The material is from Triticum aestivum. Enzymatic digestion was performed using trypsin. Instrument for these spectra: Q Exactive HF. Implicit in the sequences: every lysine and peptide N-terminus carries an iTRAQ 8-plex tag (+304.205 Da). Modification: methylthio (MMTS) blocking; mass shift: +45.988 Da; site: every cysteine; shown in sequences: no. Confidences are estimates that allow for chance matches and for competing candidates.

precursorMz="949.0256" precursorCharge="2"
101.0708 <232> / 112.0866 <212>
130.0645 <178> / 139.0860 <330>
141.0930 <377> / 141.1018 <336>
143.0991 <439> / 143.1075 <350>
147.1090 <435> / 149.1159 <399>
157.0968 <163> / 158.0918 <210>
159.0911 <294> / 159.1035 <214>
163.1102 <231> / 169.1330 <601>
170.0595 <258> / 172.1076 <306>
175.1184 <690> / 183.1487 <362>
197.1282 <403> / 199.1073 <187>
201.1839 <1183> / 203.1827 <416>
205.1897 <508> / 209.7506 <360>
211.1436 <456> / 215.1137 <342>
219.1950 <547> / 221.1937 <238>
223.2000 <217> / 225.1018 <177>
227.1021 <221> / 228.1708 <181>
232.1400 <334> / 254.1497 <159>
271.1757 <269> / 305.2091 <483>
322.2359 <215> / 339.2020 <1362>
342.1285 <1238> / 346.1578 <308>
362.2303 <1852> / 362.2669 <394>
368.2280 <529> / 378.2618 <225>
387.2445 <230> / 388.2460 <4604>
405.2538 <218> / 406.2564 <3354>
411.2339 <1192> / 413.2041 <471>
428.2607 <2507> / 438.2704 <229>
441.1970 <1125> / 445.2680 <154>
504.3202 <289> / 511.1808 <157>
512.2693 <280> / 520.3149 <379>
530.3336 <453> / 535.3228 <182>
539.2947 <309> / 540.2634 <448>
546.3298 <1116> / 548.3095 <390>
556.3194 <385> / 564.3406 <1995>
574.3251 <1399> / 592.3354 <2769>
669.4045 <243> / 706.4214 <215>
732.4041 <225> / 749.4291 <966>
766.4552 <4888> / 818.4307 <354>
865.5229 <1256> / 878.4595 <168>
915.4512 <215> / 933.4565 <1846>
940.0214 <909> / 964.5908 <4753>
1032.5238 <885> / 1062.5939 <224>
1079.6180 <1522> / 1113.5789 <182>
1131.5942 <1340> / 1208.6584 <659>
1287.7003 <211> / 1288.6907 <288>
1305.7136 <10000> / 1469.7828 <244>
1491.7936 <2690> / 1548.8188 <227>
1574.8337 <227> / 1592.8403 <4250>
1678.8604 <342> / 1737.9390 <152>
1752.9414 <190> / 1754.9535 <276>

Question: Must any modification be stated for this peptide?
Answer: None.

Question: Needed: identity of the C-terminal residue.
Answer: Arginine, R.

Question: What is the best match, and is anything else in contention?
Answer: TWPEDVVPLQPVGR
Confidence: 99%

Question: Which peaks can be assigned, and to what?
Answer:
| m/z | ion |
|---|---|
| 101.0708 | Q immonium |
| 112.0866 | R-NH3 immonium |
| 157.0968 | internal VG |
| 158.0918 | y1-NH3 |
| 159.0911 | W immonium |
| 169.1330 | internal VP-CO |
| 175.1184 | y1 |
| 183.1487 | internal PL-CO |
| 197.1282 | internal VP |
| 199.1073 | internal PE-CO |
| 211.1436 | internal PL |
| 215.1137 | y2-NH3 |
| 227.1021 | internal PE |
| 232.1400 | y2 |
| 254.1497 | internal PVG |
| 305.2091 | intact tag |
| 339.2020 | internal PLQ |
| 342.1285 | internal PED |
| 378.2618 | a1 |
| 406.2564 | b1 |
| 411.2339 | y4-NH3 |
| 428.2607 | y4 |
| 438.2704 | internal VPLQ |
| 441.1970 | internal PEDV |
| 535.3228 | internal PLQPV |
| 539.2947 | y5-NH3 |
| 540.2634 | internal PEDVV |
| 556.3194 | y5 |
| 564.3406 | a2 |
| 574.3251 | b2-H2O |
| 592.3354 | b2 |
| 669.4045 | y6 |
| 749.4291 | y7-NH3 |
| 766.4552 | y7 |
| 818.4307 | b4 |
| 865.5229 | y8 |
| 915.4512 | b5-H2O |
| 933.4565 | b5 |
| 940.0214 | precursor-H2O^2 |
| 964.5908 | y9 |
| 1032.5238 | b6 |
| 1062.5939 | y10-NH3 |
| 1079.6180 | y10 |
| 1113.5789 | b7-H2O |
| 1131.5942 | b7 |
| 1208.6584 | y11 |
| 1287.7003 | y12-H2O |
| 1288.6907 | y12-NH3 |
| 1305.7136 | y12 |
| 1469.7828 | b10 |
| 1491.7936 | y13 |
| 1548.8188 | b11-H2O |

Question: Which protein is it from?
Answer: Catalase-1 (CAT1, Q43206), residues 292 to 305 (other genes whose proteins hold it: 7).

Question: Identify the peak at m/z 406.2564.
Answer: The ion at m/z 406.2564 is b1, corresponding to the first residue (T), charge 1+.

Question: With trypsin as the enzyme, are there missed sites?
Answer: Zero missed sites.